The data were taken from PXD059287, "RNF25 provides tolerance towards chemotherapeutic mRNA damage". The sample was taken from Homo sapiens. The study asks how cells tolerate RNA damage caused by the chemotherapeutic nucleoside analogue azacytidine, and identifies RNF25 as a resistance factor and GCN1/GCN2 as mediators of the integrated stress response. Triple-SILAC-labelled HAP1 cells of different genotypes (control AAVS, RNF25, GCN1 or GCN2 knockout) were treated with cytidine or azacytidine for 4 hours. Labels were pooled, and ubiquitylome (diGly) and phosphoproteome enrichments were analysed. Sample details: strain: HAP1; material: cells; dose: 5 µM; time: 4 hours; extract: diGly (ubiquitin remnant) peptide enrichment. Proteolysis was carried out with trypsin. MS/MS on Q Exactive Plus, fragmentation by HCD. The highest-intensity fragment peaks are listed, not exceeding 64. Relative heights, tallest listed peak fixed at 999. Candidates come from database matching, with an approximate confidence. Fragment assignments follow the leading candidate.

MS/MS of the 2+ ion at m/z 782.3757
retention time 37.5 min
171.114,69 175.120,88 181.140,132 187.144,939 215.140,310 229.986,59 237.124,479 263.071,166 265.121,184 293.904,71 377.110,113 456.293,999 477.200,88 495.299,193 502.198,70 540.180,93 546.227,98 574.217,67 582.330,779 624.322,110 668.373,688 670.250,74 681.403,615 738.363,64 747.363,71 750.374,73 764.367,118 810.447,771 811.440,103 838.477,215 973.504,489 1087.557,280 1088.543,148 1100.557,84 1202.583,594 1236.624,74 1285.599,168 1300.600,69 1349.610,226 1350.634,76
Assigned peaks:
- y1 +R(+6), 181.14
- y5, 495.30
- y6 +S, 582.33
- y7 +V, 681.40
- y8 +E, 810.45
- y9 +Y, 973.50
- y10 +N, 1087.56
- y11 +D, 1202.58
- y12 +M(ox), 1349.61
- b2 +TL, 215.14
- b4 +M(ox)D, 477.20
- b5-NH3, 574.22
- a2, 187.14
- parent-CH4SO(2+), 750.37
- internal M(ox)D, 263.07
- internal M(ox)DNY, 540.18
Peptide: TLM(ox)DNYEVSGGTVR(+6)
P(correct): 0.99
Other contenders: none found
Modifications: oxidation on M3 and a heavy SILAC label on R14; Calculated monoisotopic mass: 1562.7342 Da; Mass error: +1.7 ppm; Cleavages seen: 9 of 13; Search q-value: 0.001; Measured neutral mass: 1562.737 Da; Stretches of unproven order: T1-L2, G10-V13